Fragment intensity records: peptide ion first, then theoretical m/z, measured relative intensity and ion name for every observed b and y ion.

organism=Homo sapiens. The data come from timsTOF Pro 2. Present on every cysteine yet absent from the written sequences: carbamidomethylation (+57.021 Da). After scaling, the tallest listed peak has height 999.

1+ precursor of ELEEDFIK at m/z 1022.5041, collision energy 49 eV
372.177 887 b3
407.265 377 y3
501.219 999 b4
522.292 475 y4
616.246 454 b5
651.335 482 y5
763.314 845 b6
780.377 594 y6
876.399 293 b7

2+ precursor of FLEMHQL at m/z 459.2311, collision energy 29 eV
260.160 194 y2
261.160 226 b2
390.202 243 b3
397.219 450 y3
521.243 315 b4
528.260 222 y4
657.302 999 y5
658.302 769 b5
770.387 620 y6
786.360 253 b6

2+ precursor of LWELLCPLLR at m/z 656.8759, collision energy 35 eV
288.203 316 y2
300.171 399 b2
429.213 726 b3
498.340 603 y4
542.297 152 b4
658.370 999 y5
771.455 665 y6
884.539 586 y7
1013.581 961 y8
1199.661 164 y9

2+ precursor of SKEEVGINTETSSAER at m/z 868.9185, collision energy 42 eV
345.177 483 b3
462.231 381 y4
474.219 999 b4
549.263 223 y5
573.288 395 b5
743.393 446 b7
779.353 432 y7
880.401 288 y8
994.444 581 y9
1164.549 335 y11
1263.618 530 y12

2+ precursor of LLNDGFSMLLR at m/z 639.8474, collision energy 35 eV
341.218 660 b3
401.287 999 y3
532.328 655 y4
619.360 896 y5
766.428 419 y6
823.449 672 y7
938.476 155 y8
1052.519 264 y9
1165.603 632 y10

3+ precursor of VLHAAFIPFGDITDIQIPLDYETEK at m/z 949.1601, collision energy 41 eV
350.219 97 b3
376.726 162 b7^2
421.256 110 b4
492.293 196 b5
497.740 395 y8^2
498.787 122 b9^2
506.246 137 y4
527.298 110 b10^2
554.282 259 y9^2
584.811 231 b11^2
618.311 130 y10^2
639.361 506 b6
641.353 135 b12^2
669.309 17 y5
691.877 265 b13^2
732.367 124 y12^2
749.390 454 b14^2
752.445 839 b7
782.891 165 y13^2
784.336 87 y6
805.932 226 b15^2
839.433 201 y14^2
849.498 151 b8
869.962 97 b16^2
897.420 80 y7
926.504 103 b17^2
975.030 135 b18^2
994.473 999 y8
996.567 155 b9
1047.517 124 y18^2
1053.588 73 b10
1107.557 371 y9
1168.615 42 b11
1170.617 132 b21^2
1235.615 123 y10
1281.699 130 b12
1348.699 95 y11
1382.747 108 b13
1463.726 117 y12
1497.774 87 b14
1564.774 73 y13

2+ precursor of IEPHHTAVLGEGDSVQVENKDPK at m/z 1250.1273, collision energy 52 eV
614.305 273 b5
715.352 663 b6
730.373 429 y6
786.389 843 b7
885.458 741 b8
1184.606 999 b11
1542.755 148 b15

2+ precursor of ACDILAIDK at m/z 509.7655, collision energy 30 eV
232.075 215 b2
262.140 248 y2
347.102 327 b3
375.224 741 y3
446.261 999 y4
460.186 431 b4
559.345 405 y5
573.270 310 b5
644.307 447 b6
672.429 323 y6
787.456 532 y7
947.487 147 y8

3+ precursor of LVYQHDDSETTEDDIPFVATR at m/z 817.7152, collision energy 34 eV
345.700 260 y6^2
347.204 160 y3
446.272 242 y4
544.238 214 b9^2
581.791 258 y10^2
593.341 525 y5
594.762 260 b10^2
690.393 999 y6
709.807 249 b12^2
756.367 131 b6
767.321 220 b13^2
803.477 87 y7
824.834 710 b14^2
871.394 162 b7
881.376 196 b15^2
918.504 133 y8
929.903 40 b16^2
958.427 105 b8
1033.531 107 y9
1087.469 93 b9
1088.490 96 b19^2
1162.574 107 y10
1188.517 67 b10
1263.622 149 y11

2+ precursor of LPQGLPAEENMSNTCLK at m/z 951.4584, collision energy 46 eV
339.203 200 b3
396.224 995 b4
420.228 247 y3
509.308 999 b5
606.361 153 b6
722.350 400 y6
806.441 187 b8
853.391 166 y7
967.434 540 y8
1049.526 366 b10
1096.476 272 y9
1225.519 357 y10
1296.556 187 y11
1393.609 234 y12

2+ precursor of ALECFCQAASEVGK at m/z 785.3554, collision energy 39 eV
303.203 677 y3
314.171 422 b3
432.245 422 y4
474.202 999 b4
519.277 402 y5
590.314 370 y6
621.270 549 b5
661.352 151 y7
781.301 454 b6
789.410 76 y8
909.359 386 b7
949.441 386 y9
980.396 247 b8
1051.434 223 b9
1096.509 740 y10
1256.540 283 y11
1385.582 107 y12

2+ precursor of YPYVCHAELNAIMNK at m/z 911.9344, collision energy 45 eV
261.156 999 y2
424.187 925 b3
505.280 557 y4
576.317 647 y5
683.286 557 b5
820.345 647 b6
932.487 802 y8
1003.524 975 y9
1431.673 418 b12
1562.713 369 b13

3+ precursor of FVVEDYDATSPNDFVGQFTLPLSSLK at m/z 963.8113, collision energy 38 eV
434.261 694 y4
644.398 999 y6
645.377 900 y12^2
718.911 862 y13^2
753.345 770 b6
757.482 526 y7
858.529 595 y8
868.372 557 b7
881.972 930 y16^2
939.409 496 b8
1005.598 557 y9
1011.531 640 y19^2
1127.489 419 b10
1133.656 305 y10
1190.678 488 y11
1272.611 587 y23^2
1289.746 503 y12
1453.612 175 b13
1551.842 252 y14

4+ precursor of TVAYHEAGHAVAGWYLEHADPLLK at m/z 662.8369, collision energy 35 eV
470.334 272 y4
483.725 298 b9^2
519.244 999 b10^2
568.778 522 b11^2
572.283 239 b5
585.361 225 y5
632.807 466 b13^2
656.398 323 y6
721.377 323 y12^2
772.362 331 b7
793.457 146 y7
807.378 101 b15^2
829.384 348 b8
910.478 56 y16^2
922.499 95 y8
966.443 255 b9
974.507 115 y18^2
1035.583 241 y9
1037.480 180 b10